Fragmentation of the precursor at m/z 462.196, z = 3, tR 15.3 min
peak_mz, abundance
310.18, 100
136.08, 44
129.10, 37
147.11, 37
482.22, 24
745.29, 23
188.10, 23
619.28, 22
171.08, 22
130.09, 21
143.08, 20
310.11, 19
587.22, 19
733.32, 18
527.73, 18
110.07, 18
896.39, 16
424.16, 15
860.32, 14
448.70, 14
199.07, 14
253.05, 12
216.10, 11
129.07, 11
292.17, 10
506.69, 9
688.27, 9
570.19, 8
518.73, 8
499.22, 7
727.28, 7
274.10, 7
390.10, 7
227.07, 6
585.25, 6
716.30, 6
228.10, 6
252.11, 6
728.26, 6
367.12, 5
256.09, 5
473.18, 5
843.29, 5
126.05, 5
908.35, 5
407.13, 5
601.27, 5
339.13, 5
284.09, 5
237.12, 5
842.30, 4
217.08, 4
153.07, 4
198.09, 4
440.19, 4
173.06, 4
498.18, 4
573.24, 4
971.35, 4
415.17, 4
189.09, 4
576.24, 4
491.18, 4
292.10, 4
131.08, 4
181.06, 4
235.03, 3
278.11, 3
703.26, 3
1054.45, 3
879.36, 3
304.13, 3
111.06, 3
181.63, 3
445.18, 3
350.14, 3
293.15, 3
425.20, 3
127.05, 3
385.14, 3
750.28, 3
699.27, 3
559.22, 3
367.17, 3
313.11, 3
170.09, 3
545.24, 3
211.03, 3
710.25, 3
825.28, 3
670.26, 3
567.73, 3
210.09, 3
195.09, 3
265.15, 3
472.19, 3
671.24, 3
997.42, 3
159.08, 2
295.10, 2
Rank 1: NTDGTYNHGDYK
Match probability: 0.99
Alternatives: none close
Modified residues: none
Molecular formula: C58H81N17O23
Backbone bonds with an ion: 10 of 11
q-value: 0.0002
Neutral mass: 1383.566 Da
Order not fixed by the main ion series: N1-T2
Matched peaks:
mz,ion
110.07,immonium H
129.10,y(1)-H2O
130.09,y(1)-NH3
131.08,internal GT-CO
136.08,immonium Y
147.11,y(1)
159.08,internal GT
173.06,internal DG
188.10,a(2)
189.09,internal TD-CO
195.09,internal HG
198.09,b(2)-H2O
199.07,b(2)-NH3
216.10,b(2)
217.08,internal TD
252.11,internal NH
256.09,internal TDG-H2O
274.10,internal TDG
278.11,internal YN
292.17,y(2)-H2O
293.15,y(2)-NH3
310.11,internal HGD
310.18,y(2)
313.11,b(3)-H2O
367.17,y(6)++
415.17,internal YNH
424.16,internal NHGD
425.20,y(3)
440.19,y(7)-NH3++
448.70,y(7)++
473.18,internal HGDY
482.22,y(4)
499.22,y(8)++
518.73,y(9)-H2O++
527.73,y(9)++
576.24,y(10)-H2O++
585.25,y(10)++
601.27,y(5)-H2O
619.28,y(5)
716.30,y(6)-NH3
733.32,y(6)
879.36,y(7)-NH3
896.39,y(7)
1054.45,y(9)

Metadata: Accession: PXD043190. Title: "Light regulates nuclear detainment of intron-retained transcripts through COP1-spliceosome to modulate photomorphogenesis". Taxon: Arabidopsis thaliana. Conditions of this sample: genotype: DCS3 overexpression (HA tag); treatment: immunoprecipitation bait DCS3 (HA tag). Peptides were produced with trypsin as the protease. MS instrument: Orbitrap Fusion | fragmentation: HCD.